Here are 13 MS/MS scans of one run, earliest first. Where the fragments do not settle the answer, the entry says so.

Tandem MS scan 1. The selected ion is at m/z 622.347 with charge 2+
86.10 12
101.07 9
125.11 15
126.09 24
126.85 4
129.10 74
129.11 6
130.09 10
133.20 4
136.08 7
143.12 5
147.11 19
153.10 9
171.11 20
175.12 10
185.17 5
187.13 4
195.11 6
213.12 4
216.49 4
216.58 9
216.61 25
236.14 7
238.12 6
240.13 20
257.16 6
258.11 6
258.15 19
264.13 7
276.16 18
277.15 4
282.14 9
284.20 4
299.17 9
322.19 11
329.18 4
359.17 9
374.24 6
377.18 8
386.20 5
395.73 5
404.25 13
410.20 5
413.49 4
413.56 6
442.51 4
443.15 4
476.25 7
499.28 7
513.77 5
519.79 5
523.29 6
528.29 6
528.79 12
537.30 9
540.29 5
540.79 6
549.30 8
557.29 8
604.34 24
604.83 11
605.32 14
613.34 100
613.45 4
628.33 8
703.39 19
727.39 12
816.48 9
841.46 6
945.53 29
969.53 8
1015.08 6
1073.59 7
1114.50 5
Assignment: [+42.0106]-KQEIVAEKEK (0.90)
Fragment ions:
imm. L/I 86.10
imm. Q 101.07
y_1-H2O 129.10
y_1-NH3 130.09
a_1 143.12
y_1 147.11
b_1 171.11
QE internal 258.11
y_2-H2O 258.15
y_2 276.16
b_2-NH3 282.14
IVA internal 284.20
b_2 299.17
AEK internal 329.18
y_3 404.25
b_3-H2O 410.20
b_4-H2O 523.29
y_9-H2O(2+) 528.29
y_9-NH3(2+) 528.79
y_9(2+) 537.30
b_9-H2O(2+) 540.29
b_9-NH3(2+) 540.79
b_9(2+) 549.30
parent-H2O(2+) 613.34
y_6 703.39
y_7 816.48
y_8 945.53
y_9 1073.59

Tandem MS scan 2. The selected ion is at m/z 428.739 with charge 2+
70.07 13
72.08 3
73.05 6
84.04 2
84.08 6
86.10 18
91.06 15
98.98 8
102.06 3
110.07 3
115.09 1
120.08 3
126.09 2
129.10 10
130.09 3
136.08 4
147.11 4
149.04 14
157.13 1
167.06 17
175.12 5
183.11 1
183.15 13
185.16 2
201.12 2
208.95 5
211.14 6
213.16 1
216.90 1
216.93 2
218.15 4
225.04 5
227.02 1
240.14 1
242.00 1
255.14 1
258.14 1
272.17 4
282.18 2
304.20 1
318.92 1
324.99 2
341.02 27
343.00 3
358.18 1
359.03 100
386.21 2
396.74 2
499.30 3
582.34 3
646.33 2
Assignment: PLM[+15.9949]LNPR (0.80); alternatively other (0.20)
Fragment ions:
imm. P 70.07
imm. L/I 86.10
y_1 175.12
a_2 183.15
b_2 211.14
y_2-NH3 255.14
y_2 272.17
b_3 358.18
y_3 386.21
parent-CH4SO(2+) 396.74
y_4 499.30
y_5-CH4SO 582.34
y_5 646.33

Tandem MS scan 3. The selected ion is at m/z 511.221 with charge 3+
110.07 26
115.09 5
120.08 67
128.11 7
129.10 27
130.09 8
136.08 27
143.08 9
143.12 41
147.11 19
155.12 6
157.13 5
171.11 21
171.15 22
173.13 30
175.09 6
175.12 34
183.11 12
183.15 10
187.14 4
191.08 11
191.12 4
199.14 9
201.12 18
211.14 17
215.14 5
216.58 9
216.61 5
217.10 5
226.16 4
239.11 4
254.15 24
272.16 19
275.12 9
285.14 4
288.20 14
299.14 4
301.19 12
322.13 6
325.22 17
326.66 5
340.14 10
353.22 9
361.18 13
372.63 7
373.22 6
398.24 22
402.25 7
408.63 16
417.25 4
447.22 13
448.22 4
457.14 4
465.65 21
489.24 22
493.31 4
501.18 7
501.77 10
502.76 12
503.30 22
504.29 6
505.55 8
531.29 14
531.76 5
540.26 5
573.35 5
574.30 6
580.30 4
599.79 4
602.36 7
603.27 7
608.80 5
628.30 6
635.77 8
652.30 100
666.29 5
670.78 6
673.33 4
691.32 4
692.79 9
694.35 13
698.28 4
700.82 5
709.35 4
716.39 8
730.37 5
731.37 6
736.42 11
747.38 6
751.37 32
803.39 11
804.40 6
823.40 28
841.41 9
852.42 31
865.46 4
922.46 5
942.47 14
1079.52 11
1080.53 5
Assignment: FNSANEDNVTQVR with a calcium ion in place of two protons (+37.947 Da); the site is not settled (0.40); alternatively other (0.60)
Fragment ions:
imm. F 120.08
y_1 175.12
y_3 402.25
y_4 503.30
y_5 602.36
y_11(2+) 635.77
y_12(2+) 692.79

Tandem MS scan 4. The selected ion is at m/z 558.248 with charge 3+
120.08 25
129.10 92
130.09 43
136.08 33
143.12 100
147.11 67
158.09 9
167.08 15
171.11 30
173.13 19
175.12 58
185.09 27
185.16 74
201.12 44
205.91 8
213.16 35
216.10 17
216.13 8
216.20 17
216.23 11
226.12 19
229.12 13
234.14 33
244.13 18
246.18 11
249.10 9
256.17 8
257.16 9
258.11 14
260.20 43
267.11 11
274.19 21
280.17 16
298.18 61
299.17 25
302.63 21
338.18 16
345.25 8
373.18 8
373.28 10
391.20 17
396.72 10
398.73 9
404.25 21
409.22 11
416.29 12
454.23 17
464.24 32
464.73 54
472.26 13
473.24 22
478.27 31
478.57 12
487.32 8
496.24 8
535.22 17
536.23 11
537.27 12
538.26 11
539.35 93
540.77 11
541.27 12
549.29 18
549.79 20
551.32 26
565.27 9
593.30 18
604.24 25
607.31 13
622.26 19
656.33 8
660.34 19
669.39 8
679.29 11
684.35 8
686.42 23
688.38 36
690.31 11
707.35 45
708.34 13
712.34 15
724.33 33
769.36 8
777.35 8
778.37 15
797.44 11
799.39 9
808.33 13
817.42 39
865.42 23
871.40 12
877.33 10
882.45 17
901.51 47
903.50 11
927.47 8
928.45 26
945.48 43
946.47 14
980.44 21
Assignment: [+42.0106]-HSGPNSADSANDGFVR (0.80); alternatively other (0.20)
Fragment ions:
imm. F 120.08
y_1-NH3 158.09
y_1 175.12
b_2-H2O 249.10
y_2-NH3 257.16
b_2 267.11
y_2 274.19
b_6-H2O(2+) 302.63
y_4 478.27
b_5 535.22
y_5 593.30
b_6-H2O 604.24
b_6 622.26
y_6-NH3 690.31
y_6 707.35
y_7 778.37
b_8 808.33
y_8 865.42
b_9-H2O 877.33
y_9 980.44

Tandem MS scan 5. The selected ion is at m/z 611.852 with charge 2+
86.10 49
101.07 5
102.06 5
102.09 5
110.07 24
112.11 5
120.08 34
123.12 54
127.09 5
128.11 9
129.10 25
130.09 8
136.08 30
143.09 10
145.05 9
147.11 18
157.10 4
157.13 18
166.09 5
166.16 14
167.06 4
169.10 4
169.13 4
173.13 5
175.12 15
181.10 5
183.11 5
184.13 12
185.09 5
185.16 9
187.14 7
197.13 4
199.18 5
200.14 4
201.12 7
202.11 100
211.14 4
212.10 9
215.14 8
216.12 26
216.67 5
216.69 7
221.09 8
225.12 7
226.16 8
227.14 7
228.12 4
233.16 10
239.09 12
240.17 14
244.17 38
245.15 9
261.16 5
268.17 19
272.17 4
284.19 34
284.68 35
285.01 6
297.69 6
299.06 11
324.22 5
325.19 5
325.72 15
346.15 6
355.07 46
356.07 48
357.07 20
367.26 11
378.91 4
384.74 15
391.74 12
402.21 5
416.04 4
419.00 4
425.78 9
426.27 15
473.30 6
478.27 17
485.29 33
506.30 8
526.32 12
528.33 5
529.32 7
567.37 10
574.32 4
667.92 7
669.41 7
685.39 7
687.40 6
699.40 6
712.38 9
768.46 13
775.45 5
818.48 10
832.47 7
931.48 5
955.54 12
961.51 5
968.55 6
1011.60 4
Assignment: [+26.0157]-LQHGSILGFPK (0.65); alternatively other (0.35)
Fragment ions:
imm. L/I 86.10
imm. Q 101.07
imm. H 110.07
a_1 112.11
imm. F 120.08
y_1-H2O 129.10
y_1-NH3 130.09
y_1 147.11
y_2-H2O 226.16
y_2-NH3 227.14
a_2 240.17
y_2 244.17
b_2 268.17
y_9(2+) 478.27
b_7 775.45
y_8 818.48
b_8 832.47
y_9 955.54

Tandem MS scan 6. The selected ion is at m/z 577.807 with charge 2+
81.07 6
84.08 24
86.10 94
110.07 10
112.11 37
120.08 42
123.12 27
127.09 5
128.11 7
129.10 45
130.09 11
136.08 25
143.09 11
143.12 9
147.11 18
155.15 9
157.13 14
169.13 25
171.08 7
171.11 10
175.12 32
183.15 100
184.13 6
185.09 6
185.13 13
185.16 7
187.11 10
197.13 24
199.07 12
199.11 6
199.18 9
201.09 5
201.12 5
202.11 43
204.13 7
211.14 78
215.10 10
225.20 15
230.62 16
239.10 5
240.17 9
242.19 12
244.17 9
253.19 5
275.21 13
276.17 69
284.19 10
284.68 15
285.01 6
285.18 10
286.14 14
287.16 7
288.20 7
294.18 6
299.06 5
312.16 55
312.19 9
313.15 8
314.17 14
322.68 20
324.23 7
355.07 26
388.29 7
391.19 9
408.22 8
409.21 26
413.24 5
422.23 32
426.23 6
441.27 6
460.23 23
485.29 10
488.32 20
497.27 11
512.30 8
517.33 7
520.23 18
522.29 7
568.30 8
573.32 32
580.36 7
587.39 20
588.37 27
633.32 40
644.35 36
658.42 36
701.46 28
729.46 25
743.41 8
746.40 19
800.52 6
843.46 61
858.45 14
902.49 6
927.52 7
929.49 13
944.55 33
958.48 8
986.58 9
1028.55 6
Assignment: [+26.0157]-LGDPLLEDTR (0.90)
Fragment ions:
imm. L/I 86.10
a_1 112.11
a_2 169.13
y_1 175.12
b_2 197.13
y_2 276.17
b_3 312.16
PLL internal 324.23
y_3 391.19
b_4 409.21
y_7(2+) 422.23
y_4 520.23
b_5 522.29
PLLED internal 568.30
y_5 633.32
y_6 746.40
y_7 843.46
y_8 958.48

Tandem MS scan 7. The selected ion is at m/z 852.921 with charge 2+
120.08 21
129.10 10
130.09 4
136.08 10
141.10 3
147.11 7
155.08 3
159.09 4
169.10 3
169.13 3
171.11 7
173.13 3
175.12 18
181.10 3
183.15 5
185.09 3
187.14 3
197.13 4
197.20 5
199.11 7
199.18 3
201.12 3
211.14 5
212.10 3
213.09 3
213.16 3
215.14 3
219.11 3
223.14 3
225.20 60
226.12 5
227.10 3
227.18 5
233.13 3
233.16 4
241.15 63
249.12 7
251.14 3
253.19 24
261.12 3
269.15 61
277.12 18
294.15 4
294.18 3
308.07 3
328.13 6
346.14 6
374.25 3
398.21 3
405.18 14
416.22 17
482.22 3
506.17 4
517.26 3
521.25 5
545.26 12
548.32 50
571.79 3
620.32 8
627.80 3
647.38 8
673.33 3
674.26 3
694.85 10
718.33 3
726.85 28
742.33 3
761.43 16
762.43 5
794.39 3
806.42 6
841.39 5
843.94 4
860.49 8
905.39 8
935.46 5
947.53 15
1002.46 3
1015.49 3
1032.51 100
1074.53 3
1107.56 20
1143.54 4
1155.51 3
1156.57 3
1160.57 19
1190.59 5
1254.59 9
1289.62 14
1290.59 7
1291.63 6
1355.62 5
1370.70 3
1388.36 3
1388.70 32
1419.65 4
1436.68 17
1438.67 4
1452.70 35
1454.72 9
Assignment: [+26.0157]-EIFEQPESVVNTMR (0.85); alternatively other (0.15)
Fragment ions:
imm. F 120.08
y_1 175.12
a_2 241.15
b_2-H2O 251.14
b_2 269.15
b_3-H2O 398.21
FEQ internal 405.18
b_3 416.22
a_4 517.26
y_4 521.25
b_4 545.26
y_10-H2O(2+) 571.79
y_5 620.32
b_5 673.33
y_7 806.42
y_8 935.46
y_9-NH3 1015.49
y_9 1032.51
y_10-NH3 1143.54
y_10 1160.57
y_11 1289.62
y_12-NH3 1419.65
y_12 1436.68

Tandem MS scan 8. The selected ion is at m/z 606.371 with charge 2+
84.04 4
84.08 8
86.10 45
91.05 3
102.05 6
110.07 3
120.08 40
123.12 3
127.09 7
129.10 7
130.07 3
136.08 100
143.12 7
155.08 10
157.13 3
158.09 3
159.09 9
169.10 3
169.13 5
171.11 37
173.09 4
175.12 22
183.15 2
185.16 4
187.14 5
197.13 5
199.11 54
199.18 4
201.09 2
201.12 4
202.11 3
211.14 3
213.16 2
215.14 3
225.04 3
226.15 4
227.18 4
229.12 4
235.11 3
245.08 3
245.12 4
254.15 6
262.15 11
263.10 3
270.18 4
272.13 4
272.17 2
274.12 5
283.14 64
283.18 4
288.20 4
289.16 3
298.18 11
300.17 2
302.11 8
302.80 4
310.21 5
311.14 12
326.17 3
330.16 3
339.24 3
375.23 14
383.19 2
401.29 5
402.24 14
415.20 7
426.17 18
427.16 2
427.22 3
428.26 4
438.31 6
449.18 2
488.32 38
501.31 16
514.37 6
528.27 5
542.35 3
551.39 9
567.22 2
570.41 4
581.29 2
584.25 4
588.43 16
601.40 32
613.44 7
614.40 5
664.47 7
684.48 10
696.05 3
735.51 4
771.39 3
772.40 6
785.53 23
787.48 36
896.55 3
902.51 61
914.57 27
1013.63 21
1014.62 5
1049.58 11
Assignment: [+26.0157]-TAVETAVLLLR (0.70); alternatively other (0.30)
Fragment ions:
imm. E-H2O 84.04
imm. L/I 86.10
imm. E 102.05
y_1-NH3 158.09
a_2 171.11
y_1 175.12
b_2 199.11
a_3 270.18
y_2 288.20
b_3 298.18
VET internal 330.16
y_3 401.29
b_4 427.22
y_4 514.37
b_5 528.27
b_6-H2O 581.29
y_5 613.44
y_6 684.48
y_7 785.53
y_8-H2O 896.55
y_8 914.57
y_9 1013.63

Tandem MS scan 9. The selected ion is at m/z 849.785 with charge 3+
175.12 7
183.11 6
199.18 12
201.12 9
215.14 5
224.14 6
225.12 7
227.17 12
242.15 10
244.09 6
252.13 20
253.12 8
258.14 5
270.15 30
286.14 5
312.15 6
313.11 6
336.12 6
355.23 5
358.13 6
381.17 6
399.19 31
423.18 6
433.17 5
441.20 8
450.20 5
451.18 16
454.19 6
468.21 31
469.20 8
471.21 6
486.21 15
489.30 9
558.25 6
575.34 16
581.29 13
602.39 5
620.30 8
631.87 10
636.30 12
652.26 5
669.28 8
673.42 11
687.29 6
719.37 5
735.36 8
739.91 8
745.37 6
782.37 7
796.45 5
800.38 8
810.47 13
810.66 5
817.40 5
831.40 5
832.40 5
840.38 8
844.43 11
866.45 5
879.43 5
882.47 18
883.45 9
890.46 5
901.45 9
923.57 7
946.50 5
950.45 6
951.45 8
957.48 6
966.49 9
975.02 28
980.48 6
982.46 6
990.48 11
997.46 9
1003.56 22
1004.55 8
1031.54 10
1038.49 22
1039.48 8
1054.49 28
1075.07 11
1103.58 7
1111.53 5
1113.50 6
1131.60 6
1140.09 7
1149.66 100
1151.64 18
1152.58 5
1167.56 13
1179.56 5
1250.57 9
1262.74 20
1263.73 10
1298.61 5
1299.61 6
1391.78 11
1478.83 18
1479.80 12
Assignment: [+42.0106]-INESIGQGDLSELPELHALTAGLK (0.80); alternatively other (0.20)
Fragment ions:
SI-H2O internal 183.11
SI internal 201.12
LT internal 215.14
a_2 242.15
NE internal 244.09
b_2-H2O 252.13
b_2-NH3 253.12
SIG internal 258.14
b_2 270.15
GDL internal 286.14
GQGD internal 358.13
b_3-H2O 381.17
b_3 399.19
b_4-H2O 468.21
b_4-NH3 469.20
b_4 486.21
y_5 489.30
y_11(2+) 575.34
b_5-H2O 581.29
y_6 602.39
y_12(2+) 631.87
y_7 673.42
y_14(2+) 739.91
y_15(2+) 796.45
y_8 810.47
y_17(2+) 882.47
y_9 923.57
y_18(2+) 946.50
y_19-NH3(2+) 966.49
y_19(2+) 975.02
y_20(2+) 1031.54
y_21(2+) 1075.07
y_11 1149.66
y_12 1262.74
y_13 1391.78
y_14 1478.83

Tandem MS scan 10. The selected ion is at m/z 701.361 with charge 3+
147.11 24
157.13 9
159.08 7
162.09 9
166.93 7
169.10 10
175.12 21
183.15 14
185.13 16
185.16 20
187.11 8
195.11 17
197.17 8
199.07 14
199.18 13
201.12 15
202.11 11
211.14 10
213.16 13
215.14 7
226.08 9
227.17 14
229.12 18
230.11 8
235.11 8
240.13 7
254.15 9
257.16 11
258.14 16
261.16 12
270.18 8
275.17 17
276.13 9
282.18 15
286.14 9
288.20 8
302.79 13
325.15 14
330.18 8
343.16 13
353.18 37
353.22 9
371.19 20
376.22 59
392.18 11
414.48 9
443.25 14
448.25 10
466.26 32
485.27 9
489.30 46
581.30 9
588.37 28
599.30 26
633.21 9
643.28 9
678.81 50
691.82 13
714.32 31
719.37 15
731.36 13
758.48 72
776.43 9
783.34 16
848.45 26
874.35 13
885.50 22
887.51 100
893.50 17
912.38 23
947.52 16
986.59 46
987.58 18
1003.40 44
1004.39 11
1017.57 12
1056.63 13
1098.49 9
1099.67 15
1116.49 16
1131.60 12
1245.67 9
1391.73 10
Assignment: [+42.0106]-LGGTIDDC[+57.0215]ELVEGLVLTQK (0.80); alternatively other (0.20)
Fragment ions:
y_1 147.11
GT internal 159.08
a_2 185.13
LV-CO internal 185.16
b_2-H2O 195.11
ID-CO internal 201.12
LV internal 213.16
TI internal 215.14
ID internal 229.12
TQ internal 230.11
y_2-H2O 257.16
y_2-NH3 258.14
GLV internal 270.18
y_2 275.17
VEG internal 286.14
b_4-H2O 353.18
b_4 371.19
y_3 376.22
b_5-H2O 466.26
y_4 489.30
b_6-H2O 581.30
y_5 588.37
b_6 599.30
b_7 714.32
y_7 758.48
y_8 887.51
y_9 986.59
b_9 1003.40
y_10 1099.67
b_10 1116.49

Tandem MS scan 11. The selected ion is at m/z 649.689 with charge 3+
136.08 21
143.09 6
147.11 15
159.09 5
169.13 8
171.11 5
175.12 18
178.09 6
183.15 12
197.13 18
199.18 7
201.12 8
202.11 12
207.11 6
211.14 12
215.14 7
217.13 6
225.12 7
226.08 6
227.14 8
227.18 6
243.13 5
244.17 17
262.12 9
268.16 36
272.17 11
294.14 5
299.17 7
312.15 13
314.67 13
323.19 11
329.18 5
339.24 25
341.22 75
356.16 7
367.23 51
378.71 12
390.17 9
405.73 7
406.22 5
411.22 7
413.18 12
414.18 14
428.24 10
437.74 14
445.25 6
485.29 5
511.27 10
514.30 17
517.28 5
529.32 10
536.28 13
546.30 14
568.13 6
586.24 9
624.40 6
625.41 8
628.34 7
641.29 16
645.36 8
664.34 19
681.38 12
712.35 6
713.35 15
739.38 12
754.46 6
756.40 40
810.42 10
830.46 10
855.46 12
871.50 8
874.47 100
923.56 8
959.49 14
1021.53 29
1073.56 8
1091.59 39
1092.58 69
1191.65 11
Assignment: [+26.0157]-LGAVFNQVAFPLQYTPR (0.75); alternatively other (0.25)
Fragment ions:
imm. Y 136.08
a_2 169.13
AV internal 171.11
y_1 175.12
PL-CO internal 183.15
b_2 197.13
PL internal 211.14
FN internal 262.12
b_3 268.16
y_2 272.17
b_4 367.23
FNQ internal 390.17
y_7(2+) 437.74
y_8(2+) 511.27
b_5 514.30
y_4 536.28
b_6 628.34
y_5 664.34
b_7-NH3 739.38
b_7 756.40
b_8 855.46
y_7 874.47
y_8 1021.53
b_10 1073.56
y_9 1092.58
y_10 1191.65

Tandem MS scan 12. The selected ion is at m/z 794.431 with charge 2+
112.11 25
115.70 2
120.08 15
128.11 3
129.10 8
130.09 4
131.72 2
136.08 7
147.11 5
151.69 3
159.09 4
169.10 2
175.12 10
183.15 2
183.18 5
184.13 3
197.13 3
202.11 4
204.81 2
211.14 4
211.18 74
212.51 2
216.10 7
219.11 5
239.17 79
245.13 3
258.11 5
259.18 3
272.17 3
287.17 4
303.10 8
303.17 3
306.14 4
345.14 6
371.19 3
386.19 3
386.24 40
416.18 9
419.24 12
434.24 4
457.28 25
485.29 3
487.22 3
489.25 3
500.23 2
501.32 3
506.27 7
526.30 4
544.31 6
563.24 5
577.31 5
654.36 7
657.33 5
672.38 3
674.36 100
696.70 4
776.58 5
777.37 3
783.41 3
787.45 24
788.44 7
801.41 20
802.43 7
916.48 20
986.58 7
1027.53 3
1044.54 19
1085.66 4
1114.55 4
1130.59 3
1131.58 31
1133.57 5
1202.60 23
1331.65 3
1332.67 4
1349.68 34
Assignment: [+26.0157]-VLFASQEIPASPFR (0.90)
Fragment ions:
imm. F 120.08
PA internal 169.10
y_1 175.12
IP-CO internal 183.15
IP internal 211.14
a_2 211.18
SQ internal 216.10
FA internal 219.11
b_2 239.17
PF internal 245.13
QE internal 258.11
FAS internal 306.14
SQE internal 345.14
b_3 386.24
y_3 419.24
b_4 457.28
y_4-NH3 489.25
y_4 506.27
b_5-H2O 526.30
b_5 544.31
y_5 577.31
b_6-H2O 654.36
y_6-NH3 657.33
b_6 672.38
y_6 674.36
b_7-H2O 783.41
y_7 787.45
b_7 801.41
y_8 916.48
y_9-NH3 1027.53
y_9 1044.54
y_10-NH3 1114.55
y_10 1131.58
y_11 1202.60
y_12-H2O 1331.65
y_12-NH3 1332.67
y_12 1349.68

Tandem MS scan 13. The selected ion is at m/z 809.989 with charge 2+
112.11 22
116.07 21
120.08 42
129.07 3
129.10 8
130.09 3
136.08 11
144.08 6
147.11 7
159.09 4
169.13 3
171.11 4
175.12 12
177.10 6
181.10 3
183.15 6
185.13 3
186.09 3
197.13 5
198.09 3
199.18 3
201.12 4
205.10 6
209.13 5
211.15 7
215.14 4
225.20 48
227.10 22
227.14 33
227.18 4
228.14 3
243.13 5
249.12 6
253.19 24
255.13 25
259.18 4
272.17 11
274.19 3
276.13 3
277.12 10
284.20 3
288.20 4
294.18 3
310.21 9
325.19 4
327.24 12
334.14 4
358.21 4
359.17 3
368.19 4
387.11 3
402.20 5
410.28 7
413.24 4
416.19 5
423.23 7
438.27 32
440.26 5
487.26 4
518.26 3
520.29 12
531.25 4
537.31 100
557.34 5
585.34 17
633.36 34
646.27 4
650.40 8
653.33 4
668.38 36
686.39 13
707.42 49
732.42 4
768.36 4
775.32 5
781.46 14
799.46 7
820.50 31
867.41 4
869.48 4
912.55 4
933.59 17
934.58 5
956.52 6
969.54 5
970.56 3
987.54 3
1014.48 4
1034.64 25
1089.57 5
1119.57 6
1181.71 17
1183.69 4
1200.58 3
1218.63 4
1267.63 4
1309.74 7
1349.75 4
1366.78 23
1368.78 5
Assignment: [+26.0157]-LLGQFTLIGIPPAPR (0.90)
Fragment ions:
a_1 112.11
imm. F 120.08
LG internal 171.11
y_1 175.12
IP-CO internal 183.15
GQ internal 186.09
TL-H2O internal 197.13
LI-CO internal 199.18
IP internal 211.15
TL internal 215.14
a_2 225.20
LI internal 227.18
FT internal 249.12
b_2 253.19
y_2 272.17
QF internal 276.13
LIG internal 284.20
b_3 310.21
a_4 410.28
b_4 438.27
y_4 440.26
y_5-NH3 520.29
y_5 537.31
a_5 557.34
b_5 585.34
y_6 650.40
b_6-H2O 668.38
b_6 686.39
y_7 707.42
b_7-H2O 781.46
y_8 820.50
b_8 912.55
y_9 933.59
y_10 1034.64
y_11 1181.71
y_13-NH3 1349.75
y_13 1366.78

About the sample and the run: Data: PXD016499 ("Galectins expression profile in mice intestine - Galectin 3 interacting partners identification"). The sample was prepared from Mus musculus. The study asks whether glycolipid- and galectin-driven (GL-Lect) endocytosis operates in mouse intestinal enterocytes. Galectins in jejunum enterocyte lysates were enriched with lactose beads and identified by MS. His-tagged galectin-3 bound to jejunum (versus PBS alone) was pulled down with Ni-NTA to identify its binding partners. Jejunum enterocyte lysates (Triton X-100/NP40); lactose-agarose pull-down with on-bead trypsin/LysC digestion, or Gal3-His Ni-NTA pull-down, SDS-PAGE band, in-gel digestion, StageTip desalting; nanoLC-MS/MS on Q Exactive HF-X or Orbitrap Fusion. Sample details: strain: C57BL/6; material: jejunum enterocytes. Enzyme used for proteolysis: trypsin. Precursor fragmentation: HCD.